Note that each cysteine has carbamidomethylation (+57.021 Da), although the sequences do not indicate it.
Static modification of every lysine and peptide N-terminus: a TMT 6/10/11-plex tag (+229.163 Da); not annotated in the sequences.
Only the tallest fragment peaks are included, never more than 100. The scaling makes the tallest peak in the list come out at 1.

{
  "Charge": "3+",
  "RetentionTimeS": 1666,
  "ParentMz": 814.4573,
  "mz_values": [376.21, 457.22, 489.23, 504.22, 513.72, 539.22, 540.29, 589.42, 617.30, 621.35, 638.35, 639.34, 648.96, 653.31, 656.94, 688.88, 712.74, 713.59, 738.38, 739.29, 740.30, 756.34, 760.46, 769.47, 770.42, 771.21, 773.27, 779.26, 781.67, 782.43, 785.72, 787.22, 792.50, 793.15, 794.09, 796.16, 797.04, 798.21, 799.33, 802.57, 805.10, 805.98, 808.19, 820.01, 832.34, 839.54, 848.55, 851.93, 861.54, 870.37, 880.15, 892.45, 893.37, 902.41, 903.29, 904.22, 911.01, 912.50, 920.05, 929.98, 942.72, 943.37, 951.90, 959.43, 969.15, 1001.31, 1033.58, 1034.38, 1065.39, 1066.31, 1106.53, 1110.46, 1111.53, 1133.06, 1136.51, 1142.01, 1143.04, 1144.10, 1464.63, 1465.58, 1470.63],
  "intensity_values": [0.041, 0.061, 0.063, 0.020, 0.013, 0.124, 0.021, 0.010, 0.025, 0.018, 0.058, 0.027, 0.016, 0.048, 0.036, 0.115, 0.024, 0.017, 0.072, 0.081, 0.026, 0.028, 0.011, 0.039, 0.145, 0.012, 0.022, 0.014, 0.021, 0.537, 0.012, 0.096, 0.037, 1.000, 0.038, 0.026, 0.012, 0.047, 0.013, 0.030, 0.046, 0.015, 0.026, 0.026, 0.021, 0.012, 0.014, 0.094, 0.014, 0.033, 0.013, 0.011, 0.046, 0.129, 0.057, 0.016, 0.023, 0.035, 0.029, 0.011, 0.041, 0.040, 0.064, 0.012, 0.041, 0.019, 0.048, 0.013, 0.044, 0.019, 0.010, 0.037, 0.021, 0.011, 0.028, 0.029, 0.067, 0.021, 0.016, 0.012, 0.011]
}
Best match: QM[Oxidation]KDISQAYYTVYK (prob. 99%)
Elemental formula: C103[13C]12H180N21[15N]3O31S; Precursor error: +9.0 ppm; Bonds covered: 9 of 13; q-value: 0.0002; Taxon: Homo sapiens; Measured neutral mass: 2440.350 Da; Order taken from the database: Q1-M2, K3-D4, I5-Q7
Peak identities: y1+ (376.21); b4++ (489.23); y2+ (539.22); y2+ iso1 (540.29); y3+ (638.35); y3+ iso1 (639.34); b7++ (653.31); b8++ (688.88); y4+ (739.29); y4+ iso1 (740.30); b9++ (770.42); b10++ (851.93); b11-H2O++ (893.37); y5+ (902.41); y5+ iso1 (903.29); b12++ (951.90); y12++ (969.15); y6+ (1065.39); y6+ iso1 (1066.31); y7+ (1136.51)

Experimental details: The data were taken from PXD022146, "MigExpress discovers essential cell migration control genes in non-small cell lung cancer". Sample from Homo sapiens. Proteomes of 54 non-small cell lung cancer cell lines, classed by measured migration speed, were profiled to find genes whose expression differs between fast- and slow-migrating cells. Cell lines were multiplexed with TMT10plex together with a pooled reference, and each plex was fractionated before LC-MS. Sample details: material: cultured cells (cell lysate); medium: RPMI with 10% FBS. The protease used was trypsin. MS instrument: Orbitrap Fusion Lumos | fragmentation: CID. MS2 resolution: low (0.5 m/z tolerance).